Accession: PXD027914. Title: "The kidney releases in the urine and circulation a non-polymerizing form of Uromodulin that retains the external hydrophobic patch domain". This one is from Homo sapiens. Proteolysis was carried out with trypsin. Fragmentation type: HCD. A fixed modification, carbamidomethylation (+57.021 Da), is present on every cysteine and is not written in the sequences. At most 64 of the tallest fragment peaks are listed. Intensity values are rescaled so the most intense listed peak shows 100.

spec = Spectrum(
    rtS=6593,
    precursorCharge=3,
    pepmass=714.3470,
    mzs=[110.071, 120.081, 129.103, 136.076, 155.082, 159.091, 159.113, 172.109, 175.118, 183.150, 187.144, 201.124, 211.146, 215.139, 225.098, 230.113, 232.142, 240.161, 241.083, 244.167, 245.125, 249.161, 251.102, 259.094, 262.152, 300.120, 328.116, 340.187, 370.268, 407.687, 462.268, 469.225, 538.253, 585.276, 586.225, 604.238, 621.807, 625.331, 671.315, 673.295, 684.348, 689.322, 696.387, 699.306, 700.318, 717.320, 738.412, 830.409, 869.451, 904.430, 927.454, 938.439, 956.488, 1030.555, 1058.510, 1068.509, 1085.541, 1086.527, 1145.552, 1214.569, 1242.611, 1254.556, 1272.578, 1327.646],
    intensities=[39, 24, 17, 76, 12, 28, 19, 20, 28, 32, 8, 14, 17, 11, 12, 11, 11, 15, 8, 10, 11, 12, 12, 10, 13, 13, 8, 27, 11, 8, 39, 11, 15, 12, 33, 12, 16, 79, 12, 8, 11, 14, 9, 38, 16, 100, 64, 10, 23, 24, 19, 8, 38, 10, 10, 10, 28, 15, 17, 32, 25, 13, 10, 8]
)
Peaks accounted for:
Imm-H: 110.07
Imm-Y: 136.08
y1: 175.12
int. LP-CO: 183.15
int. TL-CO: 187.14
int. SI: 201.12
int. LP: 211.15
int. TL: 215.14
b2: 225.10
int. EE-H2O: 241.08
y2-NH3: 245.13
int. YS: 251.10
int. EE: 259.09
y2: 262.15
int. PLE: 340.19
b7++: 407.69
y4: 462.27
b5-H2O: 586.23
b5: 604.24
y5: 625.33
a6: 689.32
b6-H2O: 699.31
b6: 717.32
y6: 738.41
y7: 869.45
b8: 927.45
y8: 956.49
y9-NH3: 1068.51
y9: 1085.54
y10: 1214.57
b11-H2O: 1254.56
b11: 1272.58
y11: 1327.65
Hits:
#1 HSN(deam)YTLPLEESMLYSISR [very likely]
Modified residues: deamidation on N3 | Formula: C94H145N23O32S | Theoretical neutral mass: 2140.0147 Da | Mass error: +2.1 ppm | Intensity explained: 67% | Bond coverage: 13 of 17